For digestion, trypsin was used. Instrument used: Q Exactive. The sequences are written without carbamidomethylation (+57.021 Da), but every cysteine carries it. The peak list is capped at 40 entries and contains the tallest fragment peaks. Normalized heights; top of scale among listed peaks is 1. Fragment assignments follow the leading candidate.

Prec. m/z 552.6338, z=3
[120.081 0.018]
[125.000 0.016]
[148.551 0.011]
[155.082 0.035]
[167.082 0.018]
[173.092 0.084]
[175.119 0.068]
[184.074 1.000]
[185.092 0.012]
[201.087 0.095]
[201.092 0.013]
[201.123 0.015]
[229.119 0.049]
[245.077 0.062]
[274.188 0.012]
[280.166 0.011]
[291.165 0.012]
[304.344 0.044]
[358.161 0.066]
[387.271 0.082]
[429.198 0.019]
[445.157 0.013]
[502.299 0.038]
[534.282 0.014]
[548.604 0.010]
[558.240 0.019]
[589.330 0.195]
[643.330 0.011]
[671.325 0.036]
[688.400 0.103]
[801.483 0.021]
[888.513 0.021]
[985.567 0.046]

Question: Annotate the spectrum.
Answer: y5 589.33; y6 688.40; b2 201.09; a2 173.09; y3 387.27; y1 175.12; internal EID 358.16; y9 985.57; y4 502.30; b6 671.33; y7 801.48; y8 888.51; b5 558.24; b4 429.20; y2 274.19; a6 643.33

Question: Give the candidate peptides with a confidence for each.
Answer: AEIDELPSLVSDLVR
How sure: 0.99